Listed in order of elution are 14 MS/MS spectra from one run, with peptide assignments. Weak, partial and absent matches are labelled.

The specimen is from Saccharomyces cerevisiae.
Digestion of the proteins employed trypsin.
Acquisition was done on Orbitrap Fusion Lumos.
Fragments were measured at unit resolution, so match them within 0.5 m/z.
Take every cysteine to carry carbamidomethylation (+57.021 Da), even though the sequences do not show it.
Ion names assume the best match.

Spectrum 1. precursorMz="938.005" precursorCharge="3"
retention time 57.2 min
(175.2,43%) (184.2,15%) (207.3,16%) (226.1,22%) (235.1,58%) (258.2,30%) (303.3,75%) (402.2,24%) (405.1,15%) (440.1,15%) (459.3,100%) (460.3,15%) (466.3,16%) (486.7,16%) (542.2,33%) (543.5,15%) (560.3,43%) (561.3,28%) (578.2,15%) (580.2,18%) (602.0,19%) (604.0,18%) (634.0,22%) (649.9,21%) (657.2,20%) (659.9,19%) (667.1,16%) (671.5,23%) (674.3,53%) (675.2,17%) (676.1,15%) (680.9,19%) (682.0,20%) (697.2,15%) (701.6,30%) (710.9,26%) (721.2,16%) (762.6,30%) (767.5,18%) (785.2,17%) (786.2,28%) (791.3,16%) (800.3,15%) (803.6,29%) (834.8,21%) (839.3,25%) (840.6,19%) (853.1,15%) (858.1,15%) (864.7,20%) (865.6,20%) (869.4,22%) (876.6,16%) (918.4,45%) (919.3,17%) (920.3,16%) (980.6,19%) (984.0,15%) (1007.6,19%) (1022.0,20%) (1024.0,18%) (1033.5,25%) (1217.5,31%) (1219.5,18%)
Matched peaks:
  175.2 y1
  235.1 b2
  303.3 y2
  402.2 y3 or y7++
  459.3 y4
  460.3 y4 iso1
  466.3 b4
  560.3 y5
  580.2 b5
  667.1 b6 or y12-H3PO4++
  674.3 y6
  675.2 y6 iso1
  803.6 y7
  918.4 y8
  919.3 y8 iso1
  1024.0 y18-H3PO4++
  1033.5 y9
  1217.5 y11-H3PO4
Sequence: M(ox)SACNSNENNENDDS(ph)DDENTGVQR with an M+1 precursor - highly likely, 95%
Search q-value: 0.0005; Protein match: PHO85 cyclin-6 (PCL6, P40038)

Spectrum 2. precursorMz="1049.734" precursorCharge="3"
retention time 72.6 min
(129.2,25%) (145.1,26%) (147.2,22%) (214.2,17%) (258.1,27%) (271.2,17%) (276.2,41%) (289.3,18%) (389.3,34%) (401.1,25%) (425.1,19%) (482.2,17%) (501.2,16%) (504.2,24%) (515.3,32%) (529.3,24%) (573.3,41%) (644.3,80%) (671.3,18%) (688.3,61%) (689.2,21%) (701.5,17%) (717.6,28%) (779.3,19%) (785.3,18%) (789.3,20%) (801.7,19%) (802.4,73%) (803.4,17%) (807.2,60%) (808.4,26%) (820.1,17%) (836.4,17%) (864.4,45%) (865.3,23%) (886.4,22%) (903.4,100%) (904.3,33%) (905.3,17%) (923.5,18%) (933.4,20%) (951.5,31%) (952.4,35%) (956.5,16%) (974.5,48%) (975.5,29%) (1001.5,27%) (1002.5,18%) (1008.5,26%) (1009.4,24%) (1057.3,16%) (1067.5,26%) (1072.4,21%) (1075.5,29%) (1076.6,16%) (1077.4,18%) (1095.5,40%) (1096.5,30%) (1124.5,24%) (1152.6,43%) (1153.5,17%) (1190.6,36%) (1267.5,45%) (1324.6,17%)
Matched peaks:
  129.2 y1-H2O
  147.2 y1
  258.1 b4++ or y2-H2O
  276.2 y2
  389.3 y3
  401.1 b3
  501.2 y8++
  504.2 y4
  515.3 b4
  573.3 y5-H3PO4
  644.3 b5
  671.3 y5
  688.3 y6-H3PO4
  689.2 y6-H3PO4 iso1
  789.3 b6-H2O
  802.4 y7-H3PO4
  803.4 y7-H3PO4 iso1
  807.2 b17++ or b6
  820.1 y16-H3PO4++
  836.4 a7
  864.4 b7
  865.3 b7 iso1
  903.4 y8-H3PO4
  904.3 y8-H3PO4 iso1
  923.5 a8
  933.4 b8-H2O
  951.5 b8
  974.5 y9-H3PO4
  975.5 y9-H3PO4 iso1
  1001.5 y8
  1002.5 y8 iso1
  1008.5 b9
  1072.4 y9
  1075.5 y10-H3PO4
  1076.6 y10-H3PO4 iso1
  1077.4 b10-H2O
  1095.5 b10
  1096.5 b10 iso1
  1124.5 b23++ or a11
  1152.6 b11
  1153.5 b11 iso1
  1190.6 y11-H3PO4
  1267.5 b12
  1324.6 b13
Sequence: DERNEYGSGSGN(deam)GSGSGSCDTATNDS(ph)DLEK - highly likely, 90%
Protein match: Glutathione transferase 3 (GTT3, P39996)

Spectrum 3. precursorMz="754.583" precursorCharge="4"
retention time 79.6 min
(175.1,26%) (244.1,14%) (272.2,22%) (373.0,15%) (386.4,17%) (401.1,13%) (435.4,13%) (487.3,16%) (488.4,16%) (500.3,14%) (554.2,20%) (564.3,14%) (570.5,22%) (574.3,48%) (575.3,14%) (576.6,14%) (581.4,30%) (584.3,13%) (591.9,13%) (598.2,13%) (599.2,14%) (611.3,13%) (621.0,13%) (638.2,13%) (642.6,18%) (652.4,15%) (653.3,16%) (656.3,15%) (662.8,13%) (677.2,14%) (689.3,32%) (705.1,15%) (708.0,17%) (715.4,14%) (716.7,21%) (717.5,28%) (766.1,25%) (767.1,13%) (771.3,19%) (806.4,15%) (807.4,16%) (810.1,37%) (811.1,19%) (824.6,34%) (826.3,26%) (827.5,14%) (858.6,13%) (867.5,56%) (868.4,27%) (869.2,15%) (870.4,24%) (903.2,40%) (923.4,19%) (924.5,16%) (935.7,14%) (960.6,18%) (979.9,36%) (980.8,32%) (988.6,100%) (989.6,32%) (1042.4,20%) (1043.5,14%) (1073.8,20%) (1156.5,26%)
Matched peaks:
  175.1 y1
  244.1 y4++
  487.3 y4
  574.3 y5
  575.3 y5 iso1
  598.2 b5
  599.2 b6-H3PO4
  652.4 y11++
  656.3 b7-H3PO4
  689.3 y6
  771.3 b8-H3PO4
  807.4 b17-H3PO4++
  810.1 y14++
  826.3 y7
  867.5 y15++
  903.2 y16++
  988.6 y18++
  1042.4 y9
  1043.5 y9 iso1
  1156.5 y10
Sequence: TSQS(ph)NVGDAVGNADSVEFNSEHDSPSKR with an M+1 precursor - about even, 40%; or TS(ph)QSNVGDAVGNADSVEFNSEHDSPSKR with an M+1 precursor - less likely, 35%; or T(ph)SQSNVGDAVGNADSVEFNSEHDSPSKR with an M+1 precursor - less likely, 25%
The doubt is over which residue is modified.
Protein match: Myo-inositol transporter 1 (ITR1, P30605)

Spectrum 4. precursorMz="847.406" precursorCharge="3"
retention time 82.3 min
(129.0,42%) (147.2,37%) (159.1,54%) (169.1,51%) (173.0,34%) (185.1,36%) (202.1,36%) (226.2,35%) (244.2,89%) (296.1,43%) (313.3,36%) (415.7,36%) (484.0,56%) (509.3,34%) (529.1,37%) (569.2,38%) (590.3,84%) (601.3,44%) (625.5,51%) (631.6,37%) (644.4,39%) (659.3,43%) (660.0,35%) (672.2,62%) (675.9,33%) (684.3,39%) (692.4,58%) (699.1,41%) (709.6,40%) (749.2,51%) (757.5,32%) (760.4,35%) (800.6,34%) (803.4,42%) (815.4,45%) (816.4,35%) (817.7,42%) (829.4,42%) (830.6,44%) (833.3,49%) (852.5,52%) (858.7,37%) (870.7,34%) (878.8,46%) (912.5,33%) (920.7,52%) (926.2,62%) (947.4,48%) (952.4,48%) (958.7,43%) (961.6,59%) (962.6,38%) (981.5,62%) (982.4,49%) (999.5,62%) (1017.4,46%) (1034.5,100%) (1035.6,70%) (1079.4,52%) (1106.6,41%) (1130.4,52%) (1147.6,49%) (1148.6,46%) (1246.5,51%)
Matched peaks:
  129.0 a1
  173.0 b3++
  590.3 y5
  659.3 b6
  815.4 b8-H3PO4
  833.3 y7
  947.4 y8
  999.5 b10-H3PO4
  1034.5 y9
  1035.6 y9 iso1
  1079.4 b10-H2O
  1147.6 y10 or b21++
  1246.5 y11
Sequence: RSTSNLSS(ph)PSPVVLSNNEQESAR with an M+1 precursor - about even, 50%; or RSTSNLS(ph)SPSPVVLSNNEQESAR with an M+1 precursor - about even, 40%
The doubt is over which residue is modified.
Protein match: Protein SGM1 (SGM1, P47166)

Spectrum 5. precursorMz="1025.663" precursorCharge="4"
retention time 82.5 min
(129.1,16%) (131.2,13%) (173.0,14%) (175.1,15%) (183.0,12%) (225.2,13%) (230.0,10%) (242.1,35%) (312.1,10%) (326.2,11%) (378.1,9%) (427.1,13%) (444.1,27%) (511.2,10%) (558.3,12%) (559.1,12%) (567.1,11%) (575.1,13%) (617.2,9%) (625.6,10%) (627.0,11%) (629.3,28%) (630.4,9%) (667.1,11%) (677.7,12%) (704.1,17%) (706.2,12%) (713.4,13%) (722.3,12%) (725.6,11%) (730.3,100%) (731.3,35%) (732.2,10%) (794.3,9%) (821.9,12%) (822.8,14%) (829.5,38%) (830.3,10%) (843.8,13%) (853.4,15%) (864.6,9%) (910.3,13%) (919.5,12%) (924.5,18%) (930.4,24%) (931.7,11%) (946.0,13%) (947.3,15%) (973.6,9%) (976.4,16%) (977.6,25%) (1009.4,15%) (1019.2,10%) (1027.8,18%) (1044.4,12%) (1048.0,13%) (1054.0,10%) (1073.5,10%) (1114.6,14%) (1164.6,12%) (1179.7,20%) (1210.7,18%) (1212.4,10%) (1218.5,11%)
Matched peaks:
  175.1 y1
  242.1 b2
  427.1 y4-NH3
  444.1 y4
  558.3 y5
  629.3 y6
  630.4 y6 iso1
  730.3 y7
  731.3 y7 iso1
  829.5 y8
  830.3 y8 iso1
  930.4 y9
  1054.0 b18-H2O++
Sequence: LQINDS(ph)DNDNDDNNNDNNKGDGNDDDNNTVTANPTAR with an M+1 precursor - less likely, 30%; or LQINDSDNDNDDNNNDNN(deam)KGDGNDDDNNT(ph)VTANPTAR - less likely, 5%; or LQIN(deam)DSDNDNDDNNNDNNKGDGNDDDNNT(ph)VTANPTAR - less likely, 5%; or LQINDSDNDNDDNNN(deam)DNNKGDGNDDDNNT(ph)VTANPTAR - less likely, 5%; or something unlisted - about even, 55%

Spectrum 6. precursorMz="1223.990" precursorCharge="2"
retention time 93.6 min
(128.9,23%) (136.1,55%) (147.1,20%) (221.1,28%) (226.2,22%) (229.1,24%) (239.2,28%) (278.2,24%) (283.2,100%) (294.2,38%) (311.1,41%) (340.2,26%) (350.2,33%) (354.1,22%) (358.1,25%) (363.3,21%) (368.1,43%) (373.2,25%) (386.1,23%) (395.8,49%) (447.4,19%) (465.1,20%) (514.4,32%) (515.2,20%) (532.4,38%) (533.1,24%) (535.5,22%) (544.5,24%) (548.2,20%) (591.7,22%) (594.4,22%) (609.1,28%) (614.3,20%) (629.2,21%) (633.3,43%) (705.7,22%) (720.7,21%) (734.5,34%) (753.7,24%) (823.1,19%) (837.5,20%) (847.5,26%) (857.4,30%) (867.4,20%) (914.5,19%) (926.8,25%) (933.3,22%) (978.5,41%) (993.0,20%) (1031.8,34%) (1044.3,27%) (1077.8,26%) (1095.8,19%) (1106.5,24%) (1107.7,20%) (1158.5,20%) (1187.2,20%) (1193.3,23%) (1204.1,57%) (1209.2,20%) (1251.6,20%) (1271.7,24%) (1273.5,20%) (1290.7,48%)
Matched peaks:
  136.1 immonium Y
  147.1 y1
  283.2 a2
  294.2 y2
  311.1 b2
  340.2 a3
  350.2 b3-H2O
  368.1 b3
  532.4 y4
  594.4 b5-H2O
  633.3 y5
  734.5 y6
  978.5 y8
  1106.5 y9
  1107.7 y9 iso1
  1290.7 y11-H3PO4
Sequence: FYGEDANNFS(ph)DQDETTHTFK with an M+1 precursor - almost certain, 98%
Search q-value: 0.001; Protein match: RNA polymerase-associated protein LEO1 (LEO1, P38439)

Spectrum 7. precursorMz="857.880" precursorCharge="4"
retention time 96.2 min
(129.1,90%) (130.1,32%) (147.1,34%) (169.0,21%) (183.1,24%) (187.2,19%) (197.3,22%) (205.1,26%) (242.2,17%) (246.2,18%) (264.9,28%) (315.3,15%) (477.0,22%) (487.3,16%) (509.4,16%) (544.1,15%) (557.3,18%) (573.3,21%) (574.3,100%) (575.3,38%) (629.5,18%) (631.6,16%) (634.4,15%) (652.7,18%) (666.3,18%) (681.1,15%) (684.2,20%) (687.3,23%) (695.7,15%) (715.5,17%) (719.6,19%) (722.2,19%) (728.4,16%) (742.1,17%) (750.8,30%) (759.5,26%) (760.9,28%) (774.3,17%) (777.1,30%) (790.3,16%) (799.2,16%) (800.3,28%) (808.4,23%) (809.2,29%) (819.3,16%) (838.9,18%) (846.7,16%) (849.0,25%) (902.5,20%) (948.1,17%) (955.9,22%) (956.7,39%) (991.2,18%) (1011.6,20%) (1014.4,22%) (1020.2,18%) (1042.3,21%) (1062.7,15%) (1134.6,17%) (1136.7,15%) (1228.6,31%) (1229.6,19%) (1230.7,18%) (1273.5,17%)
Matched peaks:
  129.1 y1-H2O
  147.1 y1
  205.1 b2
  574.3 y5
  575.3 y5 iso1
  687.3 y6
  774.3 y7
  902.5 y8
  955.9 y18++
  1020.2 y19++ or a9
  1228.6 y11
  1229.6 y11 iso1
Sequence: FGS(ph)DTDDDDIDLKPVEGGKDPDNQSLPNSEK with an M+1 precursor - about even, 45%; or FGSDT(ph)DDDDIDLKPVEGGKDPDNQSLPNSEK with an M+1 precursor - less likely, 35%; or something unlisted - less likely, 20%
The doubt is over which residue is modified.
Protein match: ATF/CREB activator 2 (CST6, P40535)

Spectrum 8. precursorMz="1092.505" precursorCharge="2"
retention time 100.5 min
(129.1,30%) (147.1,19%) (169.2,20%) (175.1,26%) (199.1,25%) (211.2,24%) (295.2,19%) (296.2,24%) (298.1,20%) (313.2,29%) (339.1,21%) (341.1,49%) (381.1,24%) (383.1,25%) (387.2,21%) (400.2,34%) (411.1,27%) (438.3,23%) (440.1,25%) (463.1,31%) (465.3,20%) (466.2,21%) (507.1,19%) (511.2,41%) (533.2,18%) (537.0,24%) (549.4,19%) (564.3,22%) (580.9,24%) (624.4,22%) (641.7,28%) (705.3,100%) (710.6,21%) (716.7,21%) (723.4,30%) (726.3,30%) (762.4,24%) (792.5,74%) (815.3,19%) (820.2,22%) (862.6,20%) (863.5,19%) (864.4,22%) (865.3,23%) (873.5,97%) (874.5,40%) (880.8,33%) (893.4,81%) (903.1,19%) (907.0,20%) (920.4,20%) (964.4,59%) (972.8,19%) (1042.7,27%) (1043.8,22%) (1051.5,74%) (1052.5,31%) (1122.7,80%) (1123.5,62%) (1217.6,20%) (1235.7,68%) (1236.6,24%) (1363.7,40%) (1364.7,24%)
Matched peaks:
  175.1 y1
  341.1 b4-H3PO4
  411.1 a4
  438.3 b5-H3PO4
  507.1 y5
  705.3 y7
  723.4 b8-H3PO4
  792.5 y8
  873.5 y18++
  893.4 y9
  964.4 y10 or b10-H3PO4
  972.8 y20-H3PO4++
  1051.5 y11
  1052.5 y11 iso1
  1122.7 y12
  1123.5 y12 iso1
  1217.6 y13-H2O
  1235.7 y13
  1236.6 y13 iso1
  1363.7 y14
  1364.7 y14 iso1
Sequence: AAS(ph)EPN(deam)GLQLASATSPTSSSAR - highly likely, 90%
Protein match: Flippase kinase 1 (FPK1, P53739)

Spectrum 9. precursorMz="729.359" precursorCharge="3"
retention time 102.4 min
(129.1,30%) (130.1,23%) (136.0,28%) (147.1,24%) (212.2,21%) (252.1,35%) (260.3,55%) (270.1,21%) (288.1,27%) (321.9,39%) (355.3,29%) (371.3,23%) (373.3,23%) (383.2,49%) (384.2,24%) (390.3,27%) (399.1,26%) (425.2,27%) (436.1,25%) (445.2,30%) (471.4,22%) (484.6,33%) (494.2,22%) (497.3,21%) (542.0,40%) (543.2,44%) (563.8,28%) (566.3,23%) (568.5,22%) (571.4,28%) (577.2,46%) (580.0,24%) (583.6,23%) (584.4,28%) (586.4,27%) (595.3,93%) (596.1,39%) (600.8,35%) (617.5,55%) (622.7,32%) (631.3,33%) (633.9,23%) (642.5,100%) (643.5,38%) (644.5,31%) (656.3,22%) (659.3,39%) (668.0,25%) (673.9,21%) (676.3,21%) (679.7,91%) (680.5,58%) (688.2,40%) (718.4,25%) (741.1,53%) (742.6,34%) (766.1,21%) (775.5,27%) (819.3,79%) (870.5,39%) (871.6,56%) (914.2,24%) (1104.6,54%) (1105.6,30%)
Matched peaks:
  129.1 y1-H2O
  147.1 y1
  260.3 y2
  321.9 y6++
  355.3 y3-H2O
  371.3 y7++
  373.3 y3
  436.1 y8++
  600.8 y11++
  642.5 y6
  643.5 y6 iso1
  673.9 b13-H3PO4++
  676.3 a7
  819.3 b8
  870.5 y8
  871.6 b16++
Sequence: SRASQSSDS(ph)ESIEVPTAILK with an M+1 precursor - about even, 55%; or SRASQSSDSES(ph)IEVPTAILK with an M+1 precursor - less likely, 20%; or S(ph)RASQSSDSESIEVPTAILK with an M+1 precursor - less likely, 5%; or SRASQSS(ph)DSESIEVPTAILK with an M+1 precursor - less likely, 5%
The doubt is over which residue is modified.
Protein match: Intermembrane lipid transfer protein VPS13 (VPS13, Q07878)

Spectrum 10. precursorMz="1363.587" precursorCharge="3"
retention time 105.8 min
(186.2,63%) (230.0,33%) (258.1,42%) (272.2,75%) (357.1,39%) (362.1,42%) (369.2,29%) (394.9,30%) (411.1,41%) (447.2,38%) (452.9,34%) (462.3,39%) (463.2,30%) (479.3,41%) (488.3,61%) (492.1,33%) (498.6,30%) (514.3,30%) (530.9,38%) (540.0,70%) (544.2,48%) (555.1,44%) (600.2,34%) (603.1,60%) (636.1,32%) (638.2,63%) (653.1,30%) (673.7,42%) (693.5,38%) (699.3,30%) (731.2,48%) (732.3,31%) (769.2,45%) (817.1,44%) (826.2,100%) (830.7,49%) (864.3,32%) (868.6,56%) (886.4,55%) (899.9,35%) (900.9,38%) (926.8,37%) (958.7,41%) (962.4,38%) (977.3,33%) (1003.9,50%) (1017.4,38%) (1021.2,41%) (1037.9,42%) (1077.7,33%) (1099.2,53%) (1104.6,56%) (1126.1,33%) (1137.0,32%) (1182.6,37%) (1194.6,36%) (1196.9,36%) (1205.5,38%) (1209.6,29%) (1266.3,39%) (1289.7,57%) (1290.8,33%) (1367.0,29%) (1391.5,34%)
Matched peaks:
  272.2 y2
  357.1 b2
  488.3 y4
  498.6 b8++
  603.1 y5
  731.2 y6
  830.7 y7
  1104.6 y19++
  1289.7 y11
  1290.8 y11 iso1
Sequence: IY(ph)GKPVQEEDADIDNLPSDEEPYTNDDDVQDSEPR with an M+1 precursor - about even, 40%; or IYGKPVQEEDADIDNLPS(ph)DEEPYTNDDDVQDSEPR with an M+1 precursor - less likely, 30%; or IYGKPVQEEDADIDNLPSDEEPY(ph)TNDDDVQDSEPR with an M+1 precursor - less likely, 10%; or IYGKPVQEEDADIDNLPSDEEPYT(ph)NDDDVQDSEPR with an M+1 precursor - less likely, 5%
The doubt is over which residue is modified.
Protein match: Ribosome biogenesis protein BMS1 (BMS1, Q08965)

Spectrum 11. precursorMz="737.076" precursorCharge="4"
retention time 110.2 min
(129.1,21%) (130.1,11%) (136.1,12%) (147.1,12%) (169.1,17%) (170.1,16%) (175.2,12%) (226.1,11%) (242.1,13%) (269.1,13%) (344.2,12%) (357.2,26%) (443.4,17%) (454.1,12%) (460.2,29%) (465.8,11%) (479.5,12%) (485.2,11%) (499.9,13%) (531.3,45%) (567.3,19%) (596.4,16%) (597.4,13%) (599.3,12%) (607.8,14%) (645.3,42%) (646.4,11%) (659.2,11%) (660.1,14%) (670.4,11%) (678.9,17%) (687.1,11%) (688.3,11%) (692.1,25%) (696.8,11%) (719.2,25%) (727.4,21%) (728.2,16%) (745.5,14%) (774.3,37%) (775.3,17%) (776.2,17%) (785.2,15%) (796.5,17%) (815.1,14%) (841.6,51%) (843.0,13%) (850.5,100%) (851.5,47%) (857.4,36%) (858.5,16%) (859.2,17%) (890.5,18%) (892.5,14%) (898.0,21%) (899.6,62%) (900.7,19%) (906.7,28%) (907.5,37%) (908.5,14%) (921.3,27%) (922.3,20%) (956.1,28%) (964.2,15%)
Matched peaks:
  175.2 y1
  269.1 b2-NH3
  460.2 y4
  465.8 b7++
  531.3 y5
  645.3 y6
  646.4 y6 iso1
  659.2 b5
  670.4 b10++
  678.9 b11-H3PO4++
  774.3 b6 or y7
  785.2 b12++
  841.6 b13++
  850.5 b14-H3PO4++
  890.5 b14-H2O++
  899.6 b14++
  921.3 y8
  922.3 y8 iso1
  956.1 b15++
Sequence: EREEDDRLS(ph)EDDLDLLM(ox)ENAGVER with an M+1 precursor - almost certain, 99%
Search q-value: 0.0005; Protein match: Transcription elongation factor SPT6 (SPT6, P23615)

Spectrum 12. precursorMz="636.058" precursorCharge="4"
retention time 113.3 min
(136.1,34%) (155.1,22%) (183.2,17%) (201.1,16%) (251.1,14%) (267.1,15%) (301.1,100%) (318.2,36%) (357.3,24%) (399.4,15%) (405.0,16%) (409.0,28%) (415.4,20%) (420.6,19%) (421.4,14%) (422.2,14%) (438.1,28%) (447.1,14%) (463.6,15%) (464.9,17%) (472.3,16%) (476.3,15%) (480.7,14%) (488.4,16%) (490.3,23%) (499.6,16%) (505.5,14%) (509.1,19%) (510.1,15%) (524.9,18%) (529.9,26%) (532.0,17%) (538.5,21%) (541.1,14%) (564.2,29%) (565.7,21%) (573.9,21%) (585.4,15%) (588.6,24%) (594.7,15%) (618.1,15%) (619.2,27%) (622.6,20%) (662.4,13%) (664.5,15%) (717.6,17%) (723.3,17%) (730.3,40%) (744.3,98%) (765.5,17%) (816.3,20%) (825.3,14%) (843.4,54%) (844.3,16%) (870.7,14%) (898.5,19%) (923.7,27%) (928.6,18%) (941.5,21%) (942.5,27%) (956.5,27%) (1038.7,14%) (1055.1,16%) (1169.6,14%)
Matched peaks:
  136.1 immonium Y
  301.1 y3
  438.1 y4
  585.4 y11++
  664.5 y6
  723.3 b6-H2O
  730.3 b7-H3PO4
  744.3 y14++
  765.5 y7
  843.4 b8-H3PO4
  844.3 b8-H3PO4 iso1
  923.7 y9
  941.5 b8
  956.5 b9-H3PO4
  1038.7 y10
  1169.6 y11
Sequence: SRTNDS(ph)SLLPGYMDSATLLHPGK with an M+1 precursor - about even, 40%; or S(ph)RTNDSSLLPGYMDSATLLHPGK with an M+1 precursor - less likely, 35%; or SRTNDSS(ph)LLPGYMDSATLLHPGK with an M+1 precursor - less likely, 15%; or SRT(ph)NDSSLLPGYMDSATLLHPGK with an M+1 precursor - less likely, 10%
The doubt is over which residue is modified.
Protein match: Inclusion body clearance protein IML2 (IML2, P47031)

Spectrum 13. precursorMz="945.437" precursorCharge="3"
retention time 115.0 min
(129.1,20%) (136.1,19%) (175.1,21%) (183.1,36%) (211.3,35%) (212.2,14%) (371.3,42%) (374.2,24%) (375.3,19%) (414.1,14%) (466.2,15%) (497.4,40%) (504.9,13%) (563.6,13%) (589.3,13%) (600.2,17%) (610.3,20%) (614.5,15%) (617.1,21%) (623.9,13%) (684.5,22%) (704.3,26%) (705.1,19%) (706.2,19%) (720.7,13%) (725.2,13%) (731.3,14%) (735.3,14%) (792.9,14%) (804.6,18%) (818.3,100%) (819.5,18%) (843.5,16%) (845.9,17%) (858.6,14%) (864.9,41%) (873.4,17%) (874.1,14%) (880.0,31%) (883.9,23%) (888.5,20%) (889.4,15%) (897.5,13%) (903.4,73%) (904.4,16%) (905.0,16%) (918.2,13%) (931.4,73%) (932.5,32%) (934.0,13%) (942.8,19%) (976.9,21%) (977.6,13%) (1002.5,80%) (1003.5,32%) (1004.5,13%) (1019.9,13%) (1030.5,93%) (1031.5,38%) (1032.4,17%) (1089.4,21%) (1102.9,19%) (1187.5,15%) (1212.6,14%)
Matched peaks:
  136.1 immonium Y
  175.1 y1
  371.3 y3
  466.2 b8++
  497.4 y5-H3PO4
  589.3 b5
  704.3 b6
  818.3 b7
  819.5 b7 iso1
  858.6 b15-H2O++
  888.5 y8-H3PO4
  903.4 a8 or y16-H3PO4++
  931.4 b8
  932.5 b8 iso1
  1002.5 y9-H3PO4
  1003.5 y9-H3PO4 iso1
  1030.5 b9
  1031.5 b9 iso1
  1187.5 y10
  1212.6 a11
Sequence: SRETDDNIVPLYENSNDYIGS(ph)PVR with an M+1 precursor - highly likely, 95%
Protein match: Uncharacterized membrane protein YMR155W (YMR155W, Q03795)

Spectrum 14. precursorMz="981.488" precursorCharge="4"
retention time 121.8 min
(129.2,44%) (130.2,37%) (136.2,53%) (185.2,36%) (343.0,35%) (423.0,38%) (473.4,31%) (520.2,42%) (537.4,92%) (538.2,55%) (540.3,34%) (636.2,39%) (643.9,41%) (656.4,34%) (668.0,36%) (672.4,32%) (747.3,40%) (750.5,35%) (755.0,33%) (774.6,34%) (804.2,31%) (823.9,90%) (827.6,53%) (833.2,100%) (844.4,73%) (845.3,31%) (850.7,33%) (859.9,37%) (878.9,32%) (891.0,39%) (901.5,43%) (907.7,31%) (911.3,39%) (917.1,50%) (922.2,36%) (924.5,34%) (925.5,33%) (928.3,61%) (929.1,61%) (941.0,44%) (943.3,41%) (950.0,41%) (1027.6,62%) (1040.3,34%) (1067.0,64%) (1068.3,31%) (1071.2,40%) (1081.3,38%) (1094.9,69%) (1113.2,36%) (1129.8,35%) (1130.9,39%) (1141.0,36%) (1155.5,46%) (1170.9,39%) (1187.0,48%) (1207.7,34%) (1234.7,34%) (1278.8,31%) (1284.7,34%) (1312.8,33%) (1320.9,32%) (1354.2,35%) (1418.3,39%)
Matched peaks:
  136.2 immonium Y
  343.0 y3
  537.4 y5
  747.3 y7
  844.4 y8
  845.3 y8 iso1
  950.0 y17++
Sequence: TPFQLIDSSHSQQPHYASPQYTAVLNS(ph)PPLPPPAR with an M+1 precursor - about even, 40%; or T(ph)PFQLIDSSHSQQPHYASPQYTAVLNSPPLPPPAR with an M+1 precursor - less likely, 30%; or something unlisted - less likely, 30%
The doubt is over which residue is modified.